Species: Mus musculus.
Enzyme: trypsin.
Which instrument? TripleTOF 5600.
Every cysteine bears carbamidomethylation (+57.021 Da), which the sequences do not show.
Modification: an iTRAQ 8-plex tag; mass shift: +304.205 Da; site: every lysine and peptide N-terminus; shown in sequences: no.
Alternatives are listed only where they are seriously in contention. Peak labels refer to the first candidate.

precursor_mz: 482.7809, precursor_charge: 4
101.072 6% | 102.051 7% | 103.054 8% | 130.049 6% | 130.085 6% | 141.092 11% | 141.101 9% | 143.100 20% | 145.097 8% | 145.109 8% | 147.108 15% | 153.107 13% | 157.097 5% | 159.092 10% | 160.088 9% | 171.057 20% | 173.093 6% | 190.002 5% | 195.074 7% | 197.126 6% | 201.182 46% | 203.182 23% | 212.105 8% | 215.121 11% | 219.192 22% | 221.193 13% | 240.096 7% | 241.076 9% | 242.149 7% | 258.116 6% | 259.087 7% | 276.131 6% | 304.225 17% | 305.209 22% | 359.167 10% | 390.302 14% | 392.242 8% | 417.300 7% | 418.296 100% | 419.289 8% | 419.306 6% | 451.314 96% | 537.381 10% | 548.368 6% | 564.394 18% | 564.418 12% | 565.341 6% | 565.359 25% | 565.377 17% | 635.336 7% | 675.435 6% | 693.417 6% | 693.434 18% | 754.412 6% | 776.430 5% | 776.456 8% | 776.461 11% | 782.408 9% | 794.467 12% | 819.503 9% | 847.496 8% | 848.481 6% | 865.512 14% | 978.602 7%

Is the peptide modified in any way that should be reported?
No, nothing to report.

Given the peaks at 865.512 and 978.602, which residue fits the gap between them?
Between the peaks lies a gap of 113.090, matching leucine or isoleucine (L/I), for which the residue mass is 113.084.

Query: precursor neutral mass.
1927.094 Da; that is (m/z − 1.00728) times 4.

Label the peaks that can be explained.
cleaved tag 305.21
a1 390.30
b1 418.30
y1 451.31
y2 564.39
b2 565.36
y3-H2O 675.44
b3 693.42
y3 693.43
b4-H2O 776.46
b4 794.47
b5-H2O 847.50
b5-NH3 848.48
b5 865.51
b6 978.60

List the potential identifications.
  LFQTALQEEIK (confidence 0.90)

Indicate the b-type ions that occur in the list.
b1, b2, b3, b4, b5 and b6.